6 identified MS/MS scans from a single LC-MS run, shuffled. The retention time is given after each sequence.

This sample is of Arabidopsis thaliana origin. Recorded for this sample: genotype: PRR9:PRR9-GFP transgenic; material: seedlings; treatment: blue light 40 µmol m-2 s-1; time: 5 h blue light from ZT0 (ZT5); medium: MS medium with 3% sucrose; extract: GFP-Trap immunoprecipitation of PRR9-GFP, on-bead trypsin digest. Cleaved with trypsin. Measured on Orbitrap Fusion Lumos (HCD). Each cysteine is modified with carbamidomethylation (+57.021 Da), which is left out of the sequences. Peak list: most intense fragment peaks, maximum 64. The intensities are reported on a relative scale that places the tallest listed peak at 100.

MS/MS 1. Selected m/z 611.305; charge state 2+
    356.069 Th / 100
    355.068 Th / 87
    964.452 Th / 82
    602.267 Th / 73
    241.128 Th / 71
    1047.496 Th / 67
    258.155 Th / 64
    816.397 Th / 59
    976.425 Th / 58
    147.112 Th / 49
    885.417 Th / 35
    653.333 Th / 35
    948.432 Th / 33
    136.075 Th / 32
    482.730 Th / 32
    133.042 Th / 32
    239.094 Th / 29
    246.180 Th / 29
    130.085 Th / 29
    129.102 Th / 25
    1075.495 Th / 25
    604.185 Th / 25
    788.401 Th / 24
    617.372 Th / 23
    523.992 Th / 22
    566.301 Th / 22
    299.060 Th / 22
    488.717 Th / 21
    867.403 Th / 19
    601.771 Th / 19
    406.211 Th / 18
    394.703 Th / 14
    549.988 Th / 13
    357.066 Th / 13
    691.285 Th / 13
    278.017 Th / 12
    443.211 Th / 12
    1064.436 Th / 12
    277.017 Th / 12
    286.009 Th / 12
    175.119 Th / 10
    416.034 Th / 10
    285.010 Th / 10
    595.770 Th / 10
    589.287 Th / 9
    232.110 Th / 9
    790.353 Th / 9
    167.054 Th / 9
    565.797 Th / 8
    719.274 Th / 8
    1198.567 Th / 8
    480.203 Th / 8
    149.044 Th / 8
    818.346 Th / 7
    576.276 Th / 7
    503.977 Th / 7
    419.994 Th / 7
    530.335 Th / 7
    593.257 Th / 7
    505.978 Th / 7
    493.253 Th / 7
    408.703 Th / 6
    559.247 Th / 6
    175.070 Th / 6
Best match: TRPPNSYCVK
Assignment confidence: high
Assignments:
    356.069 Th / 100 <?>
    355.068 Th / 87 <?>
    964.452 Th / 82 <y8>
    602.267 Th / 73 <?>
    241.128 Th / 71 <b2-NH3>
    1047.496 Th / 67 <a9>
    258.155 Th / 64 <b2>
    816.397 Th / 59 <b7>
    976.425 Th / 58 <b8>
    147.112 Th / 49 <y1>
    885.417 Th / 35 <?>
    653.333 Th / 35 <b6>
    948.432 Th / 33 <a8>
    136.075 Th / 32 <immonium Y>
    482.730 Th / 32 <y8 2+>
    133.042 Th / 32 <immonium C(cam)>
    239.094 Th / 29 <?>
    246.180 Th / 29 <y2>
    130.085 Th / 29 <y1-NH3>
    129.102 Th / 25 <y1-H2O>
    1075.495 Th / 25 <b9>
    604.185 Th / 25 <?>
    788.401 Th / 24 <a7>
    617.372 Th / 23 <?>
    523.992 Th / 22 <?>
    566.301 Th / 22 <b5>
    299.060 Th / 22 <?>
    488.717 Th / 21 <b8 2+>
    867.403 Th / 19 <y7>
    601.771 Th / 19 <?>
    406.211 Th / 18 <y3>
    394.703 Th / 14 <?>
    549.988 Th / 13 <?>
    357.066 Th / 13 <?>
    691.285 Th / 13 <?>
    278.017 Th / 12 <?>
    443.211 Th / 12 <?>
    1064.436 Th / 12 <?>
    277.017 Th / 12 <?>
    286.009 Th / 12 <?>
    175.119 Th / 10 <?>
    416.034 Th / 10 <?>
    285.010 Th / 10 <?>
    595.770 Th / 10 <?>
    589.287 Th / 9 <?>
    232.110 Th / 9 <?>
    790.353 Th / 9 <?>
    167.054 Th / 9 <?>
    565.797 Th / 8 <?>
    719.274 Th / 8 <int PPNSYC>
    1198.567 Th / 8 <?>
    480.203 Th / 8 <b8-NH3 2+>
    149.044 Th / 8 <?>
    818.346 Th / 7 <?>
    576.276 Th / 7 <?>
    503.977 Th / 7 <?>
    419.994 Th / 7 <?>
    530.335 Th / 7 <?>
    593.257 Th / 7 <?>
    505.978 Th / 7 <?>
    493.253 Th / 7 <?>
    408.703 Th / 6 <b7 2+>
    559.247 Th / 6 <int PPNSY>
    175.070 Th / 6 <?>
Elution time: 21.5 minutes

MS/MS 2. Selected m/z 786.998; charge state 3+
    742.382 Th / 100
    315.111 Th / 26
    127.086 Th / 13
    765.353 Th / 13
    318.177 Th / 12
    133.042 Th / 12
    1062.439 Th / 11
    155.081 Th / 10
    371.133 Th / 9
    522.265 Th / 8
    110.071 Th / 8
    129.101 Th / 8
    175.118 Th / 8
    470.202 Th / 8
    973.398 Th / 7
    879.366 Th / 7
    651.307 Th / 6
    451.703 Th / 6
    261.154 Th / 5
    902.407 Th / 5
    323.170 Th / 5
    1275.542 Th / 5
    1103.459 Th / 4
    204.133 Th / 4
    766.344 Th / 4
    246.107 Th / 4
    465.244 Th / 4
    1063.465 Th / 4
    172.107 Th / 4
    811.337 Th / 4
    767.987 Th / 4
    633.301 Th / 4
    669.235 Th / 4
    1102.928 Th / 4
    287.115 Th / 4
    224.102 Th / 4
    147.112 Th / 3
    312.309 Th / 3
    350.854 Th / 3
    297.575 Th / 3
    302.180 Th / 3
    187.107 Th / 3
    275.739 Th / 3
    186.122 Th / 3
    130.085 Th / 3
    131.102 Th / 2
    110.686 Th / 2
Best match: GPCVSTHNCANVCHNEGFGGGK
Assignment confidence: high
Assignments:
    742.382 Th / 100 <?>
    315.111 Th / 26 <b3>
    127.086 Th / 13 <a2>
    765.353 Th / 13 <y8>
    318.177 Th / 12 <y4>
    133.042 Th / 12 <immonium C(cam)>
    1062.439 Th / 11 <y10>
    155.081 Th / 10 <b2>
    371.133 Th / 9 <?>
    522.265 Th / 8 <y6>
    110.071 Th / 8 <immonium H>
    129.101 Th / 8 <y1-H2O>
    175.118 Th / 8 <?>
    470.202 Th / 8 <?>
    973.398 Th / 7 <y18 2+>
    879.366 Th / 7 <y16 2+>
    651.307 Th / 6 <y7>
    451.703 Th / 6 <y9 2+>
    261.154 Th / 5 <y3>
    902.407 Th / 5 <y9>
    323.170 Th / 5 <?>
    1275.542 Th / 5 <y12>
    1103.459 Th / 4 <?>
    204.133 Th / 4 <y2>
    766.344 Th / 4 <?>
    246.107 Th / 4 <?>
    465.244 Th / 4 <y5>
    1063.465 Th / 4 <?>
    172.107 Th / 4 <?>
    811.337 Th / 4 <?>
    767.987 Th / 4 <y21 3+>
    633.301 Th / 4 <y7-H2O>
    669.235 Th / 4 <?>
    1102.928 Th / 4 <?>
    287.115 Th / 4 <a3>
    224.102 Th / 4 <?>
    147.112 Th / 3 <y1>
    312.309 Th / 3 <?>
    350.854 Th / 3 <?>
    297.575 Th / 3 <?>
    302.180 Th / 3 <?>
    187.107 Th / 3 <y2-NH3>
    275.739 Th / 3 <?>
    186.122 Th / 3 <y2-H2O>
    130.085 Th / 3 <y1-NH3>
    131.102 Th / 2 <?>
    110.686 Th / 2 <?>
Elution time: 31.2 minutes

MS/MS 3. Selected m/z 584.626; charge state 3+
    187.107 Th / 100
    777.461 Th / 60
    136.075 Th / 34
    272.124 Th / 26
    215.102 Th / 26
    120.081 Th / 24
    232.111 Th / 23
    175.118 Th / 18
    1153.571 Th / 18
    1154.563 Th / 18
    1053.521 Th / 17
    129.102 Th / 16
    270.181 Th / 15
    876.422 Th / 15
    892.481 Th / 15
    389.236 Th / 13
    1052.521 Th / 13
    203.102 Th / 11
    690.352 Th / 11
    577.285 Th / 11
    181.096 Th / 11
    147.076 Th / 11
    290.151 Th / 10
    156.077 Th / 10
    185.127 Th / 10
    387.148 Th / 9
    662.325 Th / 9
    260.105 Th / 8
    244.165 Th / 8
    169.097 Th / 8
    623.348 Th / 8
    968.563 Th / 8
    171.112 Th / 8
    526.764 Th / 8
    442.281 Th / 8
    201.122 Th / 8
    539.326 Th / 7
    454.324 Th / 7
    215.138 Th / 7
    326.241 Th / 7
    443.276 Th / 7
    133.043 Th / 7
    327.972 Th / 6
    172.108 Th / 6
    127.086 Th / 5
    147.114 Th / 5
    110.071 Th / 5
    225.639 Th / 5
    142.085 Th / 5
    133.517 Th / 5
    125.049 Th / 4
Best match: DVDGVLTCDPTIYKR
Assignment confidence: high
Assignments:
    187.107 Th / 100 <a2>
    777.461 Th / 60 <y6>
    136.075 Th / 34 <immonium Y>
    272.124 Th / 26 <int VDG>
    215.102 Th / 26 <b2>
    120.081 Th / 24 <?>
    232.111 Th / 23 <?>
    175.118 Th / 18 <y1>
    1153.571 Th / 18 <y9>
    1154.563 Th / 18 <?>
    1053.521 Th / 17 <y8 13C>
    129.102 Th / 16 <?>
    270.181 Th / 15 <int GVL>
    876.422 Th / 15 <?>
    892.481 Th / 15 <y7>
    389.236 Th / 13 <y6 2+>
    1052.521 Th / 13 <y8>
    203.102 Th / 11 <?>
    690.352 Th / 11 <?>
    577.285 Th / 11 <y9 2+>
    181.096 Th / 11 <?>
    147.076 Th / 11 <?>
    290.151 Th / 10 <?>
    156.077 Th / 10 <?>
    185.127 Th / 10 <?>
    387.148 Th / 9 <b4>
    662.325 Th / 9 <?>
    260.105 Th / 8 <?>
    244.165 Th / 8 <?>
    169.097 Th / 8 <?>
    623.348 Th / 8 <?>
    968.563 Th / 8 <?>
    171.112 Th / 8 <?>
    526.764 Th / 8 <y8 2+>
    442.281 Th / 8 <?>
    201.122 Th / 8 <?>
    539.326 Th / 7 <?>
    454.324 Th / 7 <?>
    215.138 Th / 7 <int LT>
    326.241 Th / 7 <?>
    443.276 Th / 7 <?>
    133.043 Th / 7 <immonium C(cam)>
    327.972 Th / 6 <?>
    172.108 Th / 6 <?>
    127.086 Th / 5 <?>
    147.114 Th / 5 <?>
    110.071 Th / 5 <?>
    225.639 Th / 5 <?>
    142.085 Th / 5 <?>
    133.517 Th / 5 <?>
    125.049 Th / 4 <?>
Elution time: 65.8 minutes

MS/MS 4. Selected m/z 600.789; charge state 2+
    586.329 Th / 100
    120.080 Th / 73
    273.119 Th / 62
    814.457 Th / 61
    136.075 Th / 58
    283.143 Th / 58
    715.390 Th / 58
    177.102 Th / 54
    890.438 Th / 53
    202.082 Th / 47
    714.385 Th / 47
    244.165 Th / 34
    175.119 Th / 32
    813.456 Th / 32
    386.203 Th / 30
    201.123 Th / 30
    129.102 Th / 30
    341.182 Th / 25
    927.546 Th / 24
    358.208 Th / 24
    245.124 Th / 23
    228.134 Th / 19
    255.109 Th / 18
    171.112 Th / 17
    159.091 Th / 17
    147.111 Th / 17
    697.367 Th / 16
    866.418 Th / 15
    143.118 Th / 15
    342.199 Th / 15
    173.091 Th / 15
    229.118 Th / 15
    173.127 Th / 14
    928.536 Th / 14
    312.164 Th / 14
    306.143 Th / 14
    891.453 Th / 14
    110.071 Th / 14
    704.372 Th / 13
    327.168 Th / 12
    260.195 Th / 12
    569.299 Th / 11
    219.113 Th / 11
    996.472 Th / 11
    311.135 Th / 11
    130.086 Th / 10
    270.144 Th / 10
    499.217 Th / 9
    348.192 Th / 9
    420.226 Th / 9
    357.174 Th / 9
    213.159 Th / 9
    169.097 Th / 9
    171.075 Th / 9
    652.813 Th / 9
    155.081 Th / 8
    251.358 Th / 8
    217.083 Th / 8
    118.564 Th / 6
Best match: FYGEGLNCLK
Assignment confidence: high
Assignments:
    586.329 Th / 100 <?>
    120.080 Th / 73 <immonium F>
    273.119 Th / 62 <?>
    814.457 Th / 61 <?>
    136.075 Th / 58 <immonium Y>
    283.143 Th / 58 <a2>
    715.390 Th / 58 <?>
    177.102 Th / 54 <?>
    890.438 Th / 53 <y8>
    202.082 Th / 47 <?>
    714.385 Th / 47 <?>
    244.165 Th / 34 <?>
    175.119 Th / 32 <?>
    813.456 Th / 32 <?>
    386.203 Th / 30 <?>
    201.123 Th / 30 <?>
    129.102 Th / 30 <y1-H2O>
    341.182 Th / 25 <?>
    927.546 Th / 24 <?>
    358.208 Th / 24 <?>
    245.124 Th / 23 <?>
    228.134 Th / 19 <?>
    255.109 Th / 18 <?>
    171.112 Th / 17 <?>
    159.091 Th / 17 <?>
    147.111 Th / 17 <y1>
    697.367 Th / 16 <?>
    866.418 Th / 15 <?>
    143.118 Th / 15 <?>
    342.199 Th / 15 <?>
    173.091 Th / 15 <?>
    229.118 Th / 15 <?>
    173.127 Th / 14 <?>
    928.536 Th / 14 <?>
    312.164 Th / 14 <?>
    306.143 Th / 14 <?>
    891.453 Th / 14 <?>
    110.071 Th / 14 <?>
    704.372 Th / 13 <y6>
    327.168 Th / 12 <?>
    260.195 Th / 12 <y2>
    569.299 Th / 11 <?>
    219.113 Th / 11 <?>
    996.472 Th / 11 <?>
    311.135 Th / 11 <b2>
    130.086 Th / 10 <y1-NH3>
    270.144 Th / 10 <?>
    499.217 Th / 9 <?>
    348.192 Th / 9 <?>
    420.226 Th / 9 <y3>
    357.174 Th / 9 <int GEGL>
    213.159 Th / 9 <?>
    169.097 Th / 9 <?>
    171.075 Th / 9 <?>
    652.813 Th / 9 <?>
    155.081 Th / 8 <?>
    251.358 Th / 8 <?>
    217.083 Th / 8 <?>
    118.564 Th / 6 <?>
Elution time: 66.5 minutes

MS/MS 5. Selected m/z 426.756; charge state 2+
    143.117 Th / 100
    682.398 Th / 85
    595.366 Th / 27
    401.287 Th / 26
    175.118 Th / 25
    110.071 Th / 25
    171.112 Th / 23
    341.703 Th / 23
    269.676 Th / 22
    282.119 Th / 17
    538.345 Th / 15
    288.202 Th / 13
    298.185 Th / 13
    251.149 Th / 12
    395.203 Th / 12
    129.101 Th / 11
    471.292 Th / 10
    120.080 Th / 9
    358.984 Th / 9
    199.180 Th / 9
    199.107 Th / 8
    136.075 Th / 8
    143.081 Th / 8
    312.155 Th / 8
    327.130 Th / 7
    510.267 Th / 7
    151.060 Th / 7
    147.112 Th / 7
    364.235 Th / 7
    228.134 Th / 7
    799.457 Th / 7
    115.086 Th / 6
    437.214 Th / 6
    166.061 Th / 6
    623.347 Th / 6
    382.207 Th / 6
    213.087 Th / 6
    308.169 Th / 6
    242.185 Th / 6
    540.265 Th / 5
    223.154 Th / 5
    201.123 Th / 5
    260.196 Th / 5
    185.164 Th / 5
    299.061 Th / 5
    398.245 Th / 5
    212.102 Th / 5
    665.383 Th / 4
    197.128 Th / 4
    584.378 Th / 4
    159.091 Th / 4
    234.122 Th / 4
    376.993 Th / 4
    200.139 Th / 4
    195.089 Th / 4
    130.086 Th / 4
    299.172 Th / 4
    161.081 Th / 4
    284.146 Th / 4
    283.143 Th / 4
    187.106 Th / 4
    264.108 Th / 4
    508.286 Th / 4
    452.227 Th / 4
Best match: KEGHLIR
Assignment confidence: fairly high
Assignments:
    143.117 Th / 100 <?>
    682.398 Th / 85 <?>
    595.366 Th / 27 <y5>
    401.287 Th / 26 <y3>
    175.118 Th / 25 <y1>
    110.071 Th / 25 <immonium H>
    171.112 Th / 23 <?>
    341.703 Th / 23 <?>
    269.676 Th / 22 <y4 2+>
    282.119 Th / 17 <?>
    538.345 Th / 15 <y4>
    288.202 Th / 13 <y2>
    298.185 Th / 13 <y5 2+>
    251.149 Th / 12 <?>
    395.203 Th / 12 <?>
    129.101 Th / 11 <?>
    471.292 Th / 10 <?>
    120.080 Th / 9 <?>
    358.984 Th / 9 <?>
    199.180 Th / 9 <?>
    199.107 Th / 8 <?>
    136.075 Th / 8 <?>
    143.081 Th / 8 <?>
    312.155 Th / 8 <?>
    327.130 Th / 7 <?>
    510.267 Th / 7 <?>
    151.060 Th / 7 <?>
    147.112 Th / 7 <?>
    364.235 Th / 7 <int HLI>
    228.134 Th / 7 <?>
    799.457 Th / 7 <?>
    115.086 Th / 6 <?>
    437.214 Th / 6 <int EGHL>
    166.061 Th / 6 <?>
    623.347 Th / 6 <?>
    382.207 Th / 6 <?>
    213.087 Th / 6 <?>
    308.169 Th / 6 <int GHL>
    242.185 Th / 6 <?>
    540.265 Th / 5 <?>
    223.154 Th / 5 <?>
    201.123 Th / 5 <?>
    260.196 Th / 5 <?>
    185.164 Th / 5 <?>
    299.061 Th / 5 <?>
    398.245 Th / 5 <?>
    212.102 Th / 5 <?>
    665.383 Th / 4 <?>
    197.128 Th / 4 <?>
    584.378 Th / 4 <?>
    159.091 Th / 4 <?>
    234.122 Th / 4 <?>
    376.993 Th / 4 <?>
    200.139 Th / 4 <?>
    195.089 Th / 4 <?>
    130.086 Th / 4 <?>
    299.172 Th / 4 <?>
    161.081 Th / 4 <?>
    284.146 Th / 4 <?>
    283.143 Th / 4 <?>
    187.106 Th / 4 <?>
    264.108 Th / 4 <?>
    508.286 Th / 4 <?>
    452.227 Th / 4 <b4>
Elution time: 71.0 minutes

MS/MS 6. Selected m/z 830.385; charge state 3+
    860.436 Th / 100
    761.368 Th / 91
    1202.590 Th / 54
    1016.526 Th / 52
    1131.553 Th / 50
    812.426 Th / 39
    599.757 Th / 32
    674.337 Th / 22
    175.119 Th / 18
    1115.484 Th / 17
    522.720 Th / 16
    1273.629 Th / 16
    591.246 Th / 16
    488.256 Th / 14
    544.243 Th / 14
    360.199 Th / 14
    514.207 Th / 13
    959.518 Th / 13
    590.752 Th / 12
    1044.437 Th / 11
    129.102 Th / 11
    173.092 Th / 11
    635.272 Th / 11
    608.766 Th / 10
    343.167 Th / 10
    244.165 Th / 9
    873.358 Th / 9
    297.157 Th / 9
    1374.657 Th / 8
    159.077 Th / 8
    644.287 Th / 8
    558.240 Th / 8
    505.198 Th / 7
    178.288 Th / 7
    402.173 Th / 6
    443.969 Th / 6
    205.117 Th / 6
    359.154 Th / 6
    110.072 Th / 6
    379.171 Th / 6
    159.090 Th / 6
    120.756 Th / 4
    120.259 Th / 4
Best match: TGGGENKNDGGGATAADGVVSWQNAR
Assignment confidence: high
Assignments:
    860.436 Th / 100 <y7>
    761.368 Th / 91 <y6>
    1202.590 Th / 54 <y11>
    1016.526 Th / 52 <y9>
    1131.553 Th / 50 <y10>
    812.426 Th / 39 <?>
    599.757 Th / 32 <b14-H2O 2+>
    674.337 Th / 22 <y5>
    175.119 Th / 18 <y1>
    1115.484 Th / 17 <?>
    522.720 Th / 16 <b12 2+>
    1273.629 Th / 16 <y12>
    591.246 Th / 16 <?>
    488.256 Th / 14 <y4>
    544.243 Th / 14 <?>
    360.199 Th / 14 <y3>
    514.207 Th / 13 <b12-NH3 2+>
    959.518 Th / 13 <?>
    590.752 Th / 12 <?>
    1044.437 Th / 11 <b12>
    129.102 Th / 11 <?>
    173.092 Th / 11 <int AT>
    635.272 Th / 11 <b15-H2O 2+>
    608.766 Th / 10 <b14 2+>
    343.167 Th / 10 <?>
    244.165 Th / 9 <?>
    873.358 Th / 9 <?>
    297.157 Th / 9 <?>
    1374.657 Th / 8 <?>
    159.077 Th / 8 <b2>
    644.287 Th / 8 <?>
    558.240 Th / 8 <b13 2+>
    505.198 Th / 7 <?>
    178.288 Th / 7 <?>
    402.173 Th / 6 <?>
    443.969 Th / 6 <?>
    205.117 Th / 6 <?>
    359.154 Th / 6 <int TAAD>
    110.072 Th / 6 <?>
    379.171 Th / 6 <?>
    159.090 Th / 6 <immonium W>
    120.756 Th / 4 <?>
    120.259 Th / 4 <?>
Elution time: 53.7 minutes